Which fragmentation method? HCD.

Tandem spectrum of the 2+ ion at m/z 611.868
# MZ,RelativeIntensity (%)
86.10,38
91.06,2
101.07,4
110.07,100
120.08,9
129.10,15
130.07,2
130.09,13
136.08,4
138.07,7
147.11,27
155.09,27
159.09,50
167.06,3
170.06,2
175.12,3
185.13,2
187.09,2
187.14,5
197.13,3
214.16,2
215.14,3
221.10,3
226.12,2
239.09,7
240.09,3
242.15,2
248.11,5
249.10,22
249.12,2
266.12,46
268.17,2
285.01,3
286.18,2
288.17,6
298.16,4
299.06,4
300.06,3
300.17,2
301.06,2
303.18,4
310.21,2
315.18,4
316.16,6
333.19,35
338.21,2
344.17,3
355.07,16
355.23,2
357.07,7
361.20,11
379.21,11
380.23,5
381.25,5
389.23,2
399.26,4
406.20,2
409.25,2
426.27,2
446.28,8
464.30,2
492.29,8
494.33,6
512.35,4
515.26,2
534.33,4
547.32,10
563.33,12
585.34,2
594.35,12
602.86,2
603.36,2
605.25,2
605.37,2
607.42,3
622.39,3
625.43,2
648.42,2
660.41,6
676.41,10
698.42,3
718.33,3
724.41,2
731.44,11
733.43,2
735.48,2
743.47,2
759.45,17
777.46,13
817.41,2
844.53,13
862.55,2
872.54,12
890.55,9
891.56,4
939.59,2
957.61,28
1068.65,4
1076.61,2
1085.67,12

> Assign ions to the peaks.
86.10	imm(L/I)
101.07	imm(Q)
110.07	imm(H)
129.10	y1-H2O
130.09	y1-NH3
147.11	y1
159.09	imm(W)
185.13	LA internal
187.14	LT-CO internal
197.13	LT-H2O internal
214.16	QL-CO internal
215.14	LT internal
242.15	QL internal
248.11	b2-H2O
249.10	b2-NH3
266.12	b2
268.17	ALT-H2O internal
286.18	ALT internal
300.17	LW internal
315.18	y2-H2O
316.16	y2-NH3
333.19	y2
355.23	QLL internal
361.20	b3-H2O
379.21	b3
380.23	b7-H2O^2
389.23	b7^2
399.26	LALT internal
426.27	QLLA internal
446.28	y3
464.30	a4
492.29	b4
534.33	y9-H2O^2
547.32	y4
563.33	b5
602.86	precursor-H2O^2
603.36	precursor-NH3^2
648.42	a6
660.41	y5
676.41	b6
731.44	y6
759.45	b7-H2O
777.46	b7
844.53	y7
862.55	a8
872.54	b8-H2O
890.55	b8
957.61	y8
1068.65	y9-NH3
1085.67	y9

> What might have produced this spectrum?
HQLLALTLWK - confident, 99%

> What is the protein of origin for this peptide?
Golgi to ER traffic protein 4 homolog (GET4, Q7L5D6), residues 146 to 155.

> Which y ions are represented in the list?
y1, y2, y3, y4, y5, y6, y7, y8 and y9.